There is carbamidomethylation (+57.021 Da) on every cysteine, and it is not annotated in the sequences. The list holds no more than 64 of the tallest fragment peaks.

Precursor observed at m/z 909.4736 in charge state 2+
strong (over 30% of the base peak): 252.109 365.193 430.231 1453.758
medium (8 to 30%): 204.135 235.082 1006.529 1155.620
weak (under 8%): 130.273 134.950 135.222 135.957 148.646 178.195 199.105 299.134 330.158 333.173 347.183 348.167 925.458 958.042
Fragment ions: {"204.135": "y2", "333.173": "y3", "430.231": "y4", "1155.620": "y11", "1453.758": "y14", "252.109": "b2", "365.193": "b3", "235.082": "b2-17", "347.183": "b3-18", "348.167": "b3-17", "299.134": "internal PSN"}
First choice: NHLPSNPSLLESVPEGK
Est. probability: 0.90
Formula: C79H128N22O27
Calculated monoisotopic mass: 1816.9319 Da
Mass error: +0.4 ppm
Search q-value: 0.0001
Observed mass: 1816.933 Da
Order not fixed by the main ion series: N1-H2, P4-N6, P7-V13, G16-K17

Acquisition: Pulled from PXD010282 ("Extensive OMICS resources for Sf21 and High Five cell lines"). The study's record names Spodoptera frugiperda and Trichoplusia ni. The sample: strain: High Five; material: cells; extract: tryptic peptides, high pH reversed-phase prefractionated; method: MaxQuant Andromeda peak list, HCD FTMS. Digestion protease: trypsin. Fragments with a clear isotope pattern were recalculated as singly charged ions.